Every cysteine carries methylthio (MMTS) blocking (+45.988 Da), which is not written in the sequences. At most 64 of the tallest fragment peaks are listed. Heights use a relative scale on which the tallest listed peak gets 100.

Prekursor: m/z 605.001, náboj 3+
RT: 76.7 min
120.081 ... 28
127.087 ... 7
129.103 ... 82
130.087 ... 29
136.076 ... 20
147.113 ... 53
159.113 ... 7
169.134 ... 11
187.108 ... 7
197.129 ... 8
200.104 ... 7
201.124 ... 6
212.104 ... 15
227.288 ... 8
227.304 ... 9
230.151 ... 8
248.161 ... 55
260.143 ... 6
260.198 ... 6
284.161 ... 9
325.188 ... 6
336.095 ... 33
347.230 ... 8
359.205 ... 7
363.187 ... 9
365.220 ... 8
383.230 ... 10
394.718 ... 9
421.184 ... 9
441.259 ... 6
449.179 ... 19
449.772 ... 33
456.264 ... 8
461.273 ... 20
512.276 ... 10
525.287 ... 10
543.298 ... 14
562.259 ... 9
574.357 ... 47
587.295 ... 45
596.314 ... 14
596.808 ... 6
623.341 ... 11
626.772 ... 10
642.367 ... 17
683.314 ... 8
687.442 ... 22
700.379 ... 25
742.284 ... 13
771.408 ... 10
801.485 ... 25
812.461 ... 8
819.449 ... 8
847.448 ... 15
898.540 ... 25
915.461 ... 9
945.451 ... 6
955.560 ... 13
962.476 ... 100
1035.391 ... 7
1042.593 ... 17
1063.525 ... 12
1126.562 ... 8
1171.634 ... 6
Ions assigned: y1-H2O at 129.103; y1-NH3 at 130.087; y1 at 147.113; b2 at 260.143; y2 at 260.198; internal PVS at 284.161; internal PNI at 325.188; y3 at 347.230; internal PVSV at 383.230; y8-NH3++ at 441.259; y8++ at 449.772; b4 at 456.264; y4 at 461.273; internal PVSVE at 512.276; b5-H2O at 525.287; b5 at 543.298; y5 at 574.357; b6 at 642.367; y6 at 687.442; b7 at 771.408; y7 at 801.485; y8 at 898.540; b9 at 915.461; y9 at 955.560; y10 at 1042.593; b11 at 1126.562; y11 at 1171.634
Proposed sequence: KMPVSVESGPNILNSLK - 0.99
Mods: none; Molecular formula: C79H137N21O25S; Calculated monoisotopic mass: 1811.9815 Da; Bond coverage: 14 of 16; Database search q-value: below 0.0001; Observed mass: 1811.981 Da

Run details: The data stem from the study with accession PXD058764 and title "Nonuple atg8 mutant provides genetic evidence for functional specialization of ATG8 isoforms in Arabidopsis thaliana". Sample origin: Arabidopsis thaliana. The protease here was trypsin. Fragmentation was carried out by HCD, with Orbitrap Exploris 480 as the instrument.